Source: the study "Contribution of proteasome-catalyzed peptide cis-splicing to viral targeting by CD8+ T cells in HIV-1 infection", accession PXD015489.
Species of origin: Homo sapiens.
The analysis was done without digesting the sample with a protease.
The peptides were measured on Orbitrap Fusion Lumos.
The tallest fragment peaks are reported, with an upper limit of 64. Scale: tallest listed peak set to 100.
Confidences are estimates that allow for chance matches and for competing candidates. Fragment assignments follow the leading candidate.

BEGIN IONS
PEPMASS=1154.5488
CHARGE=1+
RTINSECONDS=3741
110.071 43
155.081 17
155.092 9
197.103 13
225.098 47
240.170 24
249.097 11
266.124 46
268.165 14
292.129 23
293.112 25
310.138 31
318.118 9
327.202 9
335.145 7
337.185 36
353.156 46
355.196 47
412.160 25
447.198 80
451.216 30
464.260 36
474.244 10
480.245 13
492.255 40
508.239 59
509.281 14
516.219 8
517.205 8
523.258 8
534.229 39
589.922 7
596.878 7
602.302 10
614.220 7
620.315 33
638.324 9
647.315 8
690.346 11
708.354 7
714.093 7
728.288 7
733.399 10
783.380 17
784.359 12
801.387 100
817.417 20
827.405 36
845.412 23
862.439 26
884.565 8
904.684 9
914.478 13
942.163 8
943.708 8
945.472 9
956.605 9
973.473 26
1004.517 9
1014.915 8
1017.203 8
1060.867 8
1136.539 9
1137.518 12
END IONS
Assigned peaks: 310.138 [y2 +QY], 447.198 [y3 +H], 534.229 [y4 +S], 647.315 [y5 +L], 801.387 [y7 +PG], 914.478 [y8 +L], 451.216 [b4], 508.239 [b5 +G], 708.354 [b7 +LS], 845.412 [b8 +H], 973.473 [b9 +Q], 292.129 [y2-H2O], 516.219 [y4-H2O], 783.380 [y7-H2O], 784.359 [y7-NH3], 690.346 [b7-H2O], 827.405 [b8-H2O], 480.245 [a5], 817.417 [a8], 945.472 [a9], 1136.539 [precursor-H2O], 1137.518 [precursor-NH3], 155.081 [internal-PG], 197.103 [internal-SH-CO], 225.098 [internal-SH], 266.124 [internal-HQ], 268.165 [internal-LPG], 335.145 [internal-SHQ-H2O], 353.156 [internal-SHQ], 355.196 [internal-PGLS], 492.255 [internal-PGLSH], 620.315 [internal-PGLSHQ], 110.071 [imm(H)]
Putative IDs:
1) (-17.03)-QELPGLSHQY - confident, 99%
Elemental formula: C52H75N13O17 | Theoretical neutral mass: 1153.5404 Da | Share of listed intensity explained: 71% | From protein: DNA repair nuclease/redox regulator APEX1 (APEX1, P27695) | Position in protein: 109-118 | Taxon: Homo sapiens | Neutral mass: 1153.542 Da